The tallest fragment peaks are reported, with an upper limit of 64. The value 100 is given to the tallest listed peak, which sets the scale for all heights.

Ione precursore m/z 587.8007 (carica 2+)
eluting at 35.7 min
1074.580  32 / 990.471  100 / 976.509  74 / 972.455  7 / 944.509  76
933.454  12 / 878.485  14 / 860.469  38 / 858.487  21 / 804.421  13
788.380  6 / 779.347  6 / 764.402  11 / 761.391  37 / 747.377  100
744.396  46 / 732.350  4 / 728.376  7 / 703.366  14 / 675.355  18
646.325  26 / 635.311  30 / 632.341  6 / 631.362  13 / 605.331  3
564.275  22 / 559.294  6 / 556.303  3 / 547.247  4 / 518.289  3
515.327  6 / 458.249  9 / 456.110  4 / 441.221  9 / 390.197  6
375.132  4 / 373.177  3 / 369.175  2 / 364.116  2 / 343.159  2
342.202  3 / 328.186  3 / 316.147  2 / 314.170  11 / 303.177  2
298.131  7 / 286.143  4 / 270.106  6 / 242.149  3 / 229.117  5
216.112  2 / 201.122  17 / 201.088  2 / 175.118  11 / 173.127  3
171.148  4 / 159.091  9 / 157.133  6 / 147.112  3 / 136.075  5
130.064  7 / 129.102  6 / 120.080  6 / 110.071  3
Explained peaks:
- 157.133: a2
- 159.091: imm. W
- 175.118: y1
- 242.149: b3
- 441.221: y3-NH3
- 458.249: y3
- 559.294: y4
- 646.325: y5
- 747.377: y6
- 933.454: y7
- 972.455: y8-H2O
- 990.471: y8
Matches:
* ALGWTSTPWR: secure, 99%
Elemental formula: C55H79N15O14
Theoretical neutral mass: 1173.5931 Da
Error: -5.3 ppm
Explained intensity: 32%
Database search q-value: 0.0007
Observed mass: 1173.587 Da
Order taken from the database: A1-L2, P8-W9

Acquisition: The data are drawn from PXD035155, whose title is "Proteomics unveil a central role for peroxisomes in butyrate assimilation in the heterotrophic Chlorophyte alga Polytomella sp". The biological source of the sample is Polytomella sp. SAG 198.80. Sample details: strain: SAG 198.80; material: cells; medium: HAP medium with acetate (1 gC/L); time: exponential growth phase. Cleaved with trypsin. Acquisition instrument: Q Exactive HF.